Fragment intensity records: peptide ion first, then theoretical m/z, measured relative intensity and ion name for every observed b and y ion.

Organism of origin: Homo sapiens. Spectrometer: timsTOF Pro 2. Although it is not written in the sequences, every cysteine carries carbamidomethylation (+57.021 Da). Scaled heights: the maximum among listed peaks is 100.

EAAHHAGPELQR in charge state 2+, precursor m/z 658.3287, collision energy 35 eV
409.183 69 b4
546.242 30 b5
617.279 28 b6
642.357 100 y5
699.378 79 y6
770.416 39 y7
907.474 23 y8

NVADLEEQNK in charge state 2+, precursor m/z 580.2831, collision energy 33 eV
518.257 90 y4
647.299 83 y5
760.384 68 y6
875.411 57 y7
946.448 100 y8

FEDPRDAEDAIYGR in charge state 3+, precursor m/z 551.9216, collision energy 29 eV
277.118 20 b2
392.145 11 b3
395.204 11 y3
416.185 16 b7++
480.707 10 b8++
508.288 16 y4
538.220 17 b9++
573.739 24 b10++
579.325 9 y5
631.810 100 y11++
689.323 21 y12++
694.352 12 y6
753.845 15 y13++
823.394 7 y7
831.363 15 b7
960.406 20 b8
1009.458 5 y9
1075.433 13 b9
1146.470 29 b10

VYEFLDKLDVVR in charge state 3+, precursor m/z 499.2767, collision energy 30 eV
263.139 48 b2
373.256 76 y3
422.748 64 y7++
479.290 88 y8++
488.283 80 y4
552.824 79 y9++
601.367 89 y5
617.346 100 y10++
652.334 81 b5
698.877 83 y11++
729.462 53 y6
767.361 76 b6
844.489 94 y7
957.573 79 y8
1104.641 28 y9
1123.567 75 b9

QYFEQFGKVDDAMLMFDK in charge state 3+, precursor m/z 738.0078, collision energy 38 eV
409.208 100 y3
439.198 65 b3
540.249 45 y4
653.333 45 y5
656.817 69 y11++
685.328 59 y12++
758.862 74 y13++
780.345 46 b13++
784.373 49 y6
822.892 79 y14++
855.410 51 y7
887.413 67 y15++
960.947 56 y16++
970.437 55 y8
1042.479 21 y17++
1085.464 21 y9
1184.533 42 y10
1369.649 17 y12
1559.683 16 b13

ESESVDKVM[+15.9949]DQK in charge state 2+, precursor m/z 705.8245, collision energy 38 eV
275.171 30 y2
346.124 57 b3
390.198 49 y3
433.157 66 b4
532.225 51 b5
537.234 80 y4
636.302 35 y5
647.252 36 b6
764.397 100 y6
775.347 40 b7
874.415 41 b8
879.424 84 y7
978.492 15 y8
1021.451 42 b9
1065.525 35 y9
1136.478 58 b10
1194.567 16 y10
1264.536 42 b11
1281.599 48 y11

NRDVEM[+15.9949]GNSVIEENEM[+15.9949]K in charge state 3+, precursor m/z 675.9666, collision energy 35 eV
381.166 22 b6++
386.178 53 b3
466.698 32 b8++
485.247 30 b4
510.214 32 b9++
537.234 62 y4
559.748 36 b10++
614.289 39 b5
666.276 37 y5
761.325 47 b6
795.319 78 y6
818.346 46 b7
878.374 27 y15++
908.403 100 y7
932.389 31 b8
956.425 14 y16++
1007.471 28 y8
1019.421 22 b9
1094.503 9 y9
1118.490 23 b10
1208.546 15 y10
1231.574 39 b11
1265.568 15 y11
1360.616 10 b12

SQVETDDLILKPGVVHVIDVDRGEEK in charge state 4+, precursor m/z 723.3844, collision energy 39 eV
216.098 59 b2
276.155 56 y2
444.209 31 b4
462.219 46 y4
618.321 37 y5
648.831 51 y11++
698.365 100 y12++
698.870 49 b13++
748.404 35 b14++
824.936 47 y15++
832.416 49 y7
888.395 25 b8
888.984 31 y16++
945.526 35 y17++
947.443 55 y8
1001.479 12 b9
1002.068 38 y18++
1058.610 40 y19++
1060.527 11 y9
1159.595 26 y10
1224.161 33 y22++
1296.654 32 y11
1396.732 25 b13
1648.865 13 y15

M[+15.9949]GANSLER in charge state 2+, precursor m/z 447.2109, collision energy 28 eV
304.162 34 y2
417.246 42 y3
504.278 69 y4
618.321 100 y5
689.358 60 y6
746.379 30 y7

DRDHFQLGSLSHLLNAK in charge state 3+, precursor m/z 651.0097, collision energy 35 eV
332.193 25 y3
348.214 51 y6++
387.162 32 b3
391.730 34 y7++
400.178 69 b6++
445.277 35 y4
448.272 44 y8++
456.720 31 b7++
485.230 41 b8++
524.221 30 b4
528.747 43 b9++
558.361 37 y5
576.840 100 y11++
585.289 35 b10++
628.805 37 b11++
640.870 34 y12++
671.290 54 b5
695.420 53 y6
697.334 33 b12++
714.404 33 y13++
753.876 31 b13++
782.452 20 y7
782.933 25 y14++
799.348 35 b6
810.418 24 b14++
867.440 35 b15++
895.536 36 y8
902.958 14 b16++
912.432 26 b7
969.454 35 b8
982.568 19 y9
1039.589 25 y10
1056.486 14 b9
1152.674 28 y11
1256.602 16 b11
1506.745 9 b13

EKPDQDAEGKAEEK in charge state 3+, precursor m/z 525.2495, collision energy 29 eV
276.155 22 y2
431.219 9 y8++
476.235 25 y4
552.762 32 y10++
604.330 16 y5
610.276 31 y11++
649.797 53 b12++
658.802 100 y12++
661.352 52 y6
713.310 9 b6
714.318 30 b13++
790.394 22 y7
861.431 15 y8
913.390 9 b8
970.411 19 b9
976.458 20 y9
1104.517 17 y10
1219.544 16 y11

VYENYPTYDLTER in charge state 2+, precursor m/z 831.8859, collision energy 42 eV
263.139 26 b2
304.162 24 y2
392.182 21 b3
506.225 65 b4
518.293 17 y4
633.320 52 y5
669.288 67 b5
796.384 12 y6
867.388 13 b7
897.431 21 y7
994.484 100 y8
1145.479 12 b9
1157.547 26 y9
1271.590 22 y10
1400.633 11 y11

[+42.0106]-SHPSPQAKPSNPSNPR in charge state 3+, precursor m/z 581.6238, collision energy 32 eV
267.109 70 b2
451.194 68 b4
473.247 63 y4
570.299 28 y5
587.286 100 b11++
646.839 35 y12++
676.305 80 b6
684.342 66 y6
738.881 67 y14++
747.342 75 b7
771.374 95 y7
868.427 64 y8
875.437 34 b8
996.522 50 y9

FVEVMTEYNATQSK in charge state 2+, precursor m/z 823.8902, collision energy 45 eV
234.145 33 y2
247.144 24 b2
362.203 30 y3
376.187 66 b3
463.251 37 y4
475.255 56 b4
534.288 29 y5
648.331 35 y6
707.343 15 b6
811.394 27 y7
836.386 16 b7
940.437 44 y8
1041.485 55 y9
1172.525 100 y10
1271.594 35 y11
1285.577 5 b11
1400.636 13 y12